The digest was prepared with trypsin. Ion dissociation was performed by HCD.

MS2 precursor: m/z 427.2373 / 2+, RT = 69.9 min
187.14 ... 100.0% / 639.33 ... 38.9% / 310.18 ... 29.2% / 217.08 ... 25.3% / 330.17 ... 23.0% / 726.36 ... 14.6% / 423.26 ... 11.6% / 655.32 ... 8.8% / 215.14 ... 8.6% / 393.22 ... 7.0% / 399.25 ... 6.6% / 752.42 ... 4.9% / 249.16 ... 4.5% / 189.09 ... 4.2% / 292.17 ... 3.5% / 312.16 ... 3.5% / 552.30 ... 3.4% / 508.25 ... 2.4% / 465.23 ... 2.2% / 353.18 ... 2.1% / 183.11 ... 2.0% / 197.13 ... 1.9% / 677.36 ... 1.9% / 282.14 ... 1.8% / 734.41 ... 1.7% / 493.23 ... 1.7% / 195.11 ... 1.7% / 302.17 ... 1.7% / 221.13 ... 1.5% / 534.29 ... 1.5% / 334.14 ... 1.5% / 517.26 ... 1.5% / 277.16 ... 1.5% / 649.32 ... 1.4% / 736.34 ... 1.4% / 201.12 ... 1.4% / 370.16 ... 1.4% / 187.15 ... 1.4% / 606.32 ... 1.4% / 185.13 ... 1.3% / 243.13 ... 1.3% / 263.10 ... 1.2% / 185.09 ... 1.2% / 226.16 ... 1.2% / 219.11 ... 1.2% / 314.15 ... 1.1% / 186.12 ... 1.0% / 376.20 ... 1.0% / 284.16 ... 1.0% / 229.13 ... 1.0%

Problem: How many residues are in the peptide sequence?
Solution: 7 residues.

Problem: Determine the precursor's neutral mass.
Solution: 852.460 Da, from (m/z − 1.00728) × 2.

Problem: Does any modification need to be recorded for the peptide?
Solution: Negative.

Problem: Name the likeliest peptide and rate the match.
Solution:
1) TLSELYK, probability 99%

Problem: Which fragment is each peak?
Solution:
187.14: a2
639.33: y5
310.18: y2
217.08: int. SE
330.17: int. LSE
423.26: y3
215.14: b2
752.42: y6
249.16: int. LY-CO
189.09: int. SE-CO
292.17: y2-H2O
312.16: int. LSE-H2O
552.30: y4
183.11: int. LS-H2O
197.13: b2-H2O
734.41: y6-H2O
493.23: int. SELY
302.17: b3
534.29: y4-H2O
277.16: int. LY
201.12: int. LS
243.13: int. EL
284.16: b3-H2O

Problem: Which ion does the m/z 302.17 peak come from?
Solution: It is b3 at m/z 302.17: the first 3 residues (TLS), charge 1+.